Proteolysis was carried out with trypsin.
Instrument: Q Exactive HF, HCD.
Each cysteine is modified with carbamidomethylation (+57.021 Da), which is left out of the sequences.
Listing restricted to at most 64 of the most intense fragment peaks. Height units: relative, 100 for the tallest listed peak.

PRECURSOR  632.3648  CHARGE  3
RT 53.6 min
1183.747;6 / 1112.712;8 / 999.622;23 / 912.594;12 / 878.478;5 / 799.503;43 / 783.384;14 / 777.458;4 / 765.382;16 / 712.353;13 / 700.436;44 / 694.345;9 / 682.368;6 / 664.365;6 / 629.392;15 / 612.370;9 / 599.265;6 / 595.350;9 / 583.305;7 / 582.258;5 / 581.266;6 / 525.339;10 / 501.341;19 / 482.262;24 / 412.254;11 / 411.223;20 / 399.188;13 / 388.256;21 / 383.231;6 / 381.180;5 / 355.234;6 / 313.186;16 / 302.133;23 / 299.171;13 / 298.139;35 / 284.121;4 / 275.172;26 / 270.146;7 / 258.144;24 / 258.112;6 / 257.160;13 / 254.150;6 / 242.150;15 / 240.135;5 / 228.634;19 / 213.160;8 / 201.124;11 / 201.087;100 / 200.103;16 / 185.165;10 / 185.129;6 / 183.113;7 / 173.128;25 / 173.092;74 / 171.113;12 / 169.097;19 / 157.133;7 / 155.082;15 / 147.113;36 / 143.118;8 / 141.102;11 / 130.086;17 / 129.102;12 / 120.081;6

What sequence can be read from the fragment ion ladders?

Taking the precursor at m/z 632.3648 with its charge of 3+, we get a neutral mass of 1894.073 Da.

y series read C-terminus first; origin at water plus a proton (19.018):
y1 147.113: +128.095 = K
y2 275.172: +128.059 = Q
y3 388.256: +113.084 = L/I
y4 501.341: +113.085 = L/I
y5 629.392: +128.051 = Q
y6 700.436: +71.044 = A
y7 799.503: +99.067 = V
y8 912.594: +113.091 = L/I
y9 999.622: +87.028 = S
y10 1112.712: +113.090 = L/I
y11 1183.747: +71.035 = A
From: last y ion; to: whole peptide (MH+); difference: 711.33 = unidentified residues

b series, N-terminal residue first, counted from a proton (1.007):
b2 201.087: +200.080 = a gap consistent with A + E
b3 302.133: +101.046 = T
b4 399.188: +97.055 = P
b6 599.265: +200.077 = a gap consistent with A + E
b7 712.353: +113.088 = L/I
b8 783.384: +71.031 = A

Sequence with mass gaps: {200.080}TP{200.077}LALSLVAQLLQK. I and L are not distinguished.

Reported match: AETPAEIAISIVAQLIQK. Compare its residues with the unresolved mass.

The gap of 200.080 is AE, calculated 200.080.
The gap of 200.077 is AE, calculated 200.080.
The whole peptide comes to 1894.078 Da, against 1894.073 measured.

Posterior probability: 99%
Fragment ions: y1-H2O (129.102) | y1-NH3 (130.086) | PA-CO internal (141.102) | VA-CO internal (143.118) | y1 (147.113) | IA-CO internal (157.133) | PA internal (169.097) | VA internal (171.113) | a2 (173.092) | IS-CO internal (173.128) | IS-H2O internal (183.113) | IA internal (185.129) | IV-CO internal (185.165) | AQ internal (200.103) | b2 (201.087) | IS internal (201.124) | IV internal (213.160) | QL internal (242.150) | y2-H2O (257.160) | y2-NH3 (258.144) | TPA internal (270.146) | y2 (275.172) | b3-H2O (284.121) | PAE internal (298.139) | VAQ internal (299.171) | b3 (302.133) | AQL internal (313.186) | QLI internal (355.234) | b4-H2O (381.180) | y3 (388.256) | b4 (399.188) | PAEI internal (411.223) | IVAQ internal (412.254) | PAEIA internal (482.262) | y4 (501.341) | b6 (599.265) | y5-NH3 (612.370) | y5 (629.392) | b7-H2O (694.345) | y6 (700.436) | b7 (712.353) | b8-H2O (765.382) | b8 (783.384) | y7 (799.503) | y8 (912.594) | y9 (999.622) | y10 (1112.712) | y11 (1183.747)